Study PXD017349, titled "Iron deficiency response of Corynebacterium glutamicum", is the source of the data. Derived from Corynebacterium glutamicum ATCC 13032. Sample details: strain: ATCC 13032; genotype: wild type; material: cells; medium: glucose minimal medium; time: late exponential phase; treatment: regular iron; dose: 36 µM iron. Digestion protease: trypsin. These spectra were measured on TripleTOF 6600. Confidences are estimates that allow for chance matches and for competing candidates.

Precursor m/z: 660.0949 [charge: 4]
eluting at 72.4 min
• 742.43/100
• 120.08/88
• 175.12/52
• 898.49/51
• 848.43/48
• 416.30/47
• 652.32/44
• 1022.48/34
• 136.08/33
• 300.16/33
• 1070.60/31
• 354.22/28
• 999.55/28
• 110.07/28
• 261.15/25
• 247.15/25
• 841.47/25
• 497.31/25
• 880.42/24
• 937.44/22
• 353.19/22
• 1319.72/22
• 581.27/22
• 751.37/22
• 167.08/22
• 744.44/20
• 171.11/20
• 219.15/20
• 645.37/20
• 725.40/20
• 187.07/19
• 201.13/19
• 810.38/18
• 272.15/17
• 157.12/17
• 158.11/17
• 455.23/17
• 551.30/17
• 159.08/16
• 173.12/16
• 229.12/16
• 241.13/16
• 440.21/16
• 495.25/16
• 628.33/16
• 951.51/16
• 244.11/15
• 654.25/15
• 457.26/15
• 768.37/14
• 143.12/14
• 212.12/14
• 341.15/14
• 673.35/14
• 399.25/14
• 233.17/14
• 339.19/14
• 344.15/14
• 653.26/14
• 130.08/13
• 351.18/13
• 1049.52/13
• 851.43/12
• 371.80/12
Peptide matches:
#1 ADLFVALDSGHAGELAATGVPNDKIR (confidence 90%)
Modified residues: none | Monoisotopic mass: 2636.3558 Da | Error: -2.0 ppm | Explained intensity: 31% | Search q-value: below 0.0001 | Protein: protein-tyrosine-phosphatase (Cgl2240, Q8NNG4) | Measured neutral mass: 2636.350 Da | Residues whose order the peaks leave open: A1-D2, F4-A16, A17-V20, N22-D23, K24-I25
Annotated peaks: {"742.43": "y6", "120.08": "Imm-F", "175.12": "y1", "416.30": "y3", "300.16": "b3", "1070.60": "y10", "110.07": "Imm-H", "645.37": "y5", "725.40": "y6-NH3", "187.07": "b2", "455.23": "PNDK internal", "159.08": "a2"}